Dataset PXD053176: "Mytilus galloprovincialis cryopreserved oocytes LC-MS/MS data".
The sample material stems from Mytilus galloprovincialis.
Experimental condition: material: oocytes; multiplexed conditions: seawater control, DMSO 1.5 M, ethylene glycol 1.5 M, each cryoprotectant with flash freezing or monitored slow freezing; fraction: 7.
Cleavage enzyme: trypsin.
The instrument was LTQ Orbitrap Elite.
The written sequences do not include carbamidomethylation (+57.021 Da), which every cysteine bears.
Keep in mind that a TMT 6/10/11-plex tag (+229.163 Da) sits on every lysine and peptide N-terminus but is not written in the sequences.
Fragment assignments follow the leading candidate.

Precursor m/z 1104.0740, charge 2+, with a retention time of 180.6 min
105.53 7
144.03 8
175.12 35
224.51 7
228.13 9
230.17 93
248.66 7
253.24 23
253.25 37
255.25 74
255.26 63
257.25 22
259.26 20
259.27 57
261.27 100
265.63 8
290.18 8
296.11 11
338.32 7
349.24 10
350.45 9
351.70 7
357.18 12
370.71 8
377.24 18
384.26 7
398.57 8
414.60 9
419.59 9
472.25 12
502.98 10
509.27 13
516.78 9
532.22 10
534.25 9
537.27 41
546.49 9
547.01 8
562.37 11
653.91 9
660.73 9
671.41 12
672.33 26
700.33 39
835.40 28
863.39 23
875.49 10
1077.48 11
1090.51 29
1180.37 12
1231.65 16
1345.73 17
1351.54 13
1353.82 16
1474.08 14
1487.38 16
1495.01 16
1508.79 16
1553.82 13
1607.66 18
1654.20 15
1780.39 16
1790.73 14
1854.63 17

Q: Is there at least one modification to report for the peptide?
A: The answer is no.

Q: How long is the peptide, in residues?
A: 17 residues long.

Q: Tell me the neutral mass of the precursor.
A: 2206.133 Da [(m/z − 1.00728) × 2].

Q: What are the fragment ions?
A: whole tag (230.17), b2 (537.27), b3 (700.33), y1 (175.12), b7 (1090.51), a4 (835.40), a3 (672.33), b4 (863.39), b1 (377.24), a2 (509.27), internal GGLE (357.18), y8 (875.49), a1 (349.24), internal IGG (228.13), y3-NH3 (384.26)

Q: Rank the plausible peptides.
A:
1) FCYYIGGLETSATNILR, probability 0.99

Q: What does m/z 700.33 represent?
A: The m/z 700.33 peak is b3, meaning the first 3 residues (FCY), charge 1+.